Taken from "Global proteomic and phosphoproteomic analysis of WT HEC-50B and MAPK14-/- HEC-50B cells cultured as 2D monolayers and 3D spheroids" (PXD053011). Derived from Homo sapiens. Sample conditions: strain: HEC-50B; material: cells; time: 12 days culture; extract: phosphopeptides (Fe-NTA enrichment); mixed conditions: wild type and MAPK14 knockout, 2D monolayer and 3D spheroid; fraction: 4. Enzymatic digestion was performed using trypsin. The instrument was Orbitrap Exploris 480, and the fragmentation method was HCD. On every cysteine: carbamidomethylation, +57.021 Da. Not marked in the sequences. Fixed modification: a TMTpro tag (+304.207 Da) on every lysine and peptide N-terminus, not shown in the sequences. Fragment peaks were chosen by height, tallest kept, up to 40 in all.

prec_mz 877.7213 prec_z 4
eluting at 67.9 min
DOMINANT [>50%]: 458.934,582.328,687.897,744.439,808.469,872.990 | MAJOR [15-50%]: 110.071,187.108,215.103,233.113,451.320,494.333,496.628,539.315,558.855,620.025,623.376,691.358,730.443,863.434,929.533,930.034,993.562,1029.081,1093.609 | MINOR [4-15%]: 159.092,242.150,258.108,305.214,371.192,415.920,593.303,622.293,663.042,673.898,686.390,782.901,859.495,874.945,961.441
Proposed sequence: KLHEEEIQELQAQIQEQHVQIDVD - 90%
Modified residues: only the fixed ones
Theoretical neutral mass: 3506.8502 Da
Cleavages seen: 11 of 23
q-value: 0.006
Protein: Vimentin (VIM, P08670)
Position in protein: 236-259
Observed mass: 3506.856 Da
Labelled peaks: H immonium at 110.07; y2-H2O at 215.10; y2 at 233.11; int. IQ at 242.15; int. QE at 258.11; intact tag at 305.21; int. EIQ at 371.19; b5^3+ at 415.92; b6^3+ at 458.93; b3^2+ at 494.33; b7^3+ at 496.63; b8^3+ at 539.32; b4^2+ at 558.86; b9^3+ at 582.33; b10^3+ at 620.03; b5^2+ at 623.38; b12^3+ at 686.39; b6^2+ at 687.90; b7^2+ at 744.44; b8^2+ at 808.47; b9^2+ at 872.99; b10^2+ at 929.53; b10^2+ 13C at 930.03; b11^2+ at 993.56; b12^2+ at 1029.08